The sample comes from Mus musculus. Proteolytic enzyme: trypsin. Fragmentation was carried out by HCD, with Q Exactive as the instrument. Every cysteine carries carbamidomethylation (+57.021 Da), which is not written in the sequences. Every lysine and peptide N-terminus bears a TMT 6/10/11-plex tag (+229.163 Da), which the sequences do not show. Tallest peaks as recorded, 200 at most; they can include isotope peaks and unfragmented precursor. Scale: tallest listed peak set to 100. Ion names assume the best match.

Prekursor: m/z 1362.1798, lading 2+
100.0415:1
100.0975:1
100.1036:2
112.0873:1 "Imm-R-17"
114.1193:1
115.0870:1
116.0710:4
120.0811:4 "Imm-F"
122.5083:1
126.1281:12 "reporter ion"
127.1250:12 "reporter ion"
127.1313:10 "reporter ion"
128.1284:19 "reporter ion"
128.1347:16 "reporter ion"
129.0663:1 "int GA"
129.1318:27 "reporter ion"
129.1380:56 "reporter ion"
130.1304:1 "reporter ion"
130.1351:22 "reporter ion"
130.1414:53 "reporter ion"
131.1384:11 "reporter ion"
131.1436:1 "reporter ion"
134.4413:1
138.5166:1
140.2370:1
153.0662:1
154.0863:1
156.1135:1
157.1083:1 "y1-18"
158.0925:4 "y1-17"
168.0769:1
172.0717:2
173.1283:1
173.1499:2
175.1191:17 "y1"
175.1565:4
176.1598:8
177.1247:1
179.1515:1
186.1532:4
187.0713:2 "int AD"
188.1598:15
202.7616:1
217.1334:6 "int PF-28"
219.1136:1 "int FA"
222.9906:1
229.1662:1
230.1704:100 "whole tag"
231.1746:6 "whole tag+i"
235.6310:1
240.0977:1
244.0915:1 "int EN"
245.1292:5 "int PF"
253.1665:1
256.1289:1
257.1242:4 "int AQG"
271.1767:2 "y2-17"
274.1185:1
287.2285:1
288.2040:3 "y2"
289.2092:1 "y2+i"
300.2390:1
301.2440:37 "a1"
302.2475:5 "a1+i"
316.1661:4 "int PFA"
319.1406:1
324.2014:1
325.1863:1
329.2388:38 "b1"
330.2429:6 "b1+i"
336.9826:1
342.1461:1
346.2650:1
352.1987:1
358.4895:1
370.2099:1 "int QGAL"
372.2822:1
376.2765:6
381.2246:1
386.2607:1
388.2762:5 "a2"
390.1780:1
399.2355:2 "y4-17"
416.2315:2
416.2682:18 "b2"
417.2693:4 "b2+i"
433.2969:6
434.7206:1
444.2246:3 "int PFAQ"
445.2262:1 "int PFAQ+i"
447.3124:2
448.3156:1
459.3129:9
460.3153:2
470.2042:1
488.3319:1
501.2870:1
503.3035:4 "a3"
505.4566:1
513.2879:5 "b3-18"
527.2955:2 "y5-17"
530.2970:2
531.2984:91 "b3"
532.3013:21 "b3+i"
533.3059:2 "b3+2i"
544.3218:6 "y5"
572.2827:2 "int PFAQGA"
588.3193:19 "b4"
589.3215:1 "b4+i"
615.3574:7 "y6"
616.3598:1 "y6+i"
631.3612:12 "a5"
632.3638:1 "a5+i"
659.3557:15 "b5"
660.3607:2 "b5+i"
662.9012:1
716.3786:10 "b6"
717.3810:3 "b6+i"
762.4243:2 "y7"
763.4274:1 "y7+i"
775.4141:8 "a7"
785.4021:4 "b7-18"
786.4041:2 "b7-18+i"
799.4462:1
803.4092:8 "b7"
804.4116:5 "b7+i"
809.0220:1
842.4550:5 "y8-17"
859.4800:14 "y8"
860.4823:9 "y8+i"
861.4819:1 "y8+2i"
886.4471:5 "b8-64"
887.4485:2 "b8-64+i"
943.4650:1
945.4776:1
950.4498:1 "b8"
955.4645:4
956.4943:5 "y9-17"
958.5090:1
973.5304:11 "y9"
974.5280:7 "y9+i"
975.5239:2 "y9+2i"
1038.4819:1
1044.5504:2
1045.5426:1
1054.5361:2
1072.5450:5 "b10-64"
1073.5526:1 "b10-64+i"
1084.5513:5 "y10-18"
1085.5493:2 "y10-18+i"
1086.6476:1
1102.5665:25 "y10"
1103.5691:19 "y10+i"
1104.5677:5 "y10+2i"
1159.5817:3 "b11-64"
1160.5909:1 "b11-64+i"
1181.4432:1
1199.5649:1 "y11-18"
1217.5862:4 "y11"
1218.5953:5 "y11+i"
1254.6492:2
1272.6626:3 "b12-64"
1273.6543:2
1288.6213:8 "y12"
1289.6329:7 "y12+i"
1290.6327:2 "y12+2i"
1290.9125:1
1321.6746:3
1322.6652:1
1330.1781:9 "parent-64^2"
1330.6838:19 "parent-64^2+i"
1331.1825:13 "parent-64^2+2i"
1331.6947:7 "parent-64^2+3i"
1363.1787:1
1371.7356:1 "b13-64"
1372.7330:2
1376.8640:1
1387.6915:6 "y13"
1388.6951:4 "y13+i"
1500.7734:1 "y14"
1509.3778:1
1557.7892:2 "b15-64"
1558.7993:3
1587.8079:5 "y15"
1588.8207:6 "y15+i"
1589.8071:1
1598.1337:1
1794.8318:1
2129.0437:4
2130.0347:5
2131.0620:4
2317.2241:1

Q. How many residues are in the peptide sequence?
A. Residues: 25.

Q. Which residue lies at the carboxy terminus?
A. Arginine, i.e. R.

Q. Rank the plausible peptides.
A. VSN(+0.98)GAGSM(+15.99)SVSLVADENPFAQGALR (prob. 0.99)

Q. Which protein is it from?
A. Gelsolin (Gsn, P13020), residues 301 to 325.

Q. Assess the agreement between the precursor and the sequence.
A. Calculated m/z: 1362.1790; error: +0.6 ppm.

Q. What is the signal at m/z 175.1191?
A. At m/z 175.1191 the ion is y1, which denotes the last residue (R), charge 1+.

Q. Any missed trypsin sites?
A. Zero.